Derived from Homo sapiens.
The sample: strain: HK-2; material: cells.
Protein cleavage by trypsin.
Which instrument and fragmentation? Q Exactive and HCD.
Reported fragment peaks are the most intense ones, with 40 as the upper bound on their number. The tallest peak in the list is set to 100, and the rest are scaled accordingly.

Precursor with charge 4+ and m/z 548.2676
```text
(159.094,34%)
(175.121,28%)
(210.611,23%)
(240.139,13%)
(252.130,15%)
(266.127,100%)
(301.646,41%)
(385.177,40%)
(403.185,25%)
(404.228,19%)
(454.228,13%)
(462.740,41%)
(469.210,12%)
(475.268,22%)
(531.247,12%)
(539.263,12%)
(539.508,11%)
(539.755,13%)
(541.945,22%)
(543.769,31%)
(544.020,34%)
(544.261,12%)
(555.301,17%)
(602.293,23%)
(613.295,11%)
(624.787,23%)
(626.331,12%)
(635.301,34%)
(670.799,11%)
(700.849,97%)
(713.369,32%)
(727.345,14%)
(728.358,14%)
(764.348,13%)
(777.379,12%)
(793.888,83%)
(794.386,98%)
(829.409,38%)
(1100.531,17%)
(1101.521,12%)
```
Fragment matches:
175.121 → y1
555.301 → y4
626.331 → y5
713.369 → y6
462.740 → y8++
613.295 → y11++
670.799 → y12++
727.345 → y13++
454.228 → y8-NH3++
240.139 → b2-H2O
469.210 → b4-H2O
624.787 → b11-H2O++
543.769 → parent-H2O++++
544.020 → parent-H2O++++ isotope
Possible peptides:
#1 EKNDIHLDADDPNSADKHR: 0.90
PTMs: none; Precursor mass error: +14.4 ppm; Matched intensity: 26%; Bonds covered: 8 of 18; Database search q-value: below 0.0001; Source protein: Protein SCAF11 (SCAF11, Q99590); Neutral mass: 2189.041 Da